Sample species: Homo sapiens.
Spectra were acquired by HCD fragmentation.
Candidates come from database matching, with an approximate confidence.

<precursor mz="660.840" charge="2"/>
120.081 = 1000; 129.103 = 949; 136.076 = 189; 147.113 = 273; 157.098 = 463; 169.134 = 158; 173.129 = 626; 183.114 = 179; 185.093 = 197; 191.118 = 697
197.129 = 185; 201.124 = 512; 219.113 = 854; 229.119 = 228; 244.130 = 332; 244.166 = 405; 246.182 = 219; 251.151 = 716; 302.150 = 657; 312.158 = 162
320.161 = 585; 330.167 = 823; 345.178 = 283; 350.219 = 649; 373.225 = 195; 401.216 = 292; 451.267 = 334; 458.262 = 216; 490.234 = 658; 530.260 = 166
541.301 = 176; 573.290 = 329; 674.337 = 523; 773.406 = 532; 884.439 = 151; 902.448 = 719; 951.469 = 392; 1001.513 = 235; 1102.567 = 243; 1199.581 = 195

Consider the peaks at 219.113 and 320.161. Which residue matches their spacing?
They sit 101.048 apart, and that matches threonine (T) (residue mass 101.048).

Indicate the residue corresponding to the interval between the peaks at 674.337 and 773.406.
A difference of 99.069 is observed; it matches valine (V), residue mass 99.068.

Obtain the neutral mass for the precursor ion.
From (m/z − 1.00728) × 2 we get 1319.665 Da.

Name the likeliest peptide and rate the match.
FATVEVTDKPVD (confident)

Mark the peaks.
120.081 is imm F, 219.113 is b2, 330.167 is y3, 902.448 is y8, 191.118 is a2, 302.150 is b3-H2O, 173.129 is int TV-CO, 320.161 is b3, 773.406 is y7, 674.337 is y6, 201.124 is int TV, 244.130 is int DK, 573.290 is y5, 401.216 is b4-H2O, 345.178 is int TDK, 1102.567 is y10, 1001.513 is y9, 229.119 is int VE, 458.262 is y4, 197.129 is int PV, 183.114 is int TV-H2O, 530.260 is b5-H2O, 312.158 is y3-H2O, 169.134 is int PV-CO, 884.439 is y8-H2O

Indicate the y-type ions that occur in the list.
y3, y4, y5, y6, y7, y8, y9 and y10.

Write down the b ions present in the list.
b2 and b3.

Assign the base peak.
The ion observed at m/z 120.081 is imm F. It represents the immonium ion of phenylalanine.

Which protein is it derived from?
Heme-binding protein 1 (HEBP1, Q9NRV9), residues 41 to 52.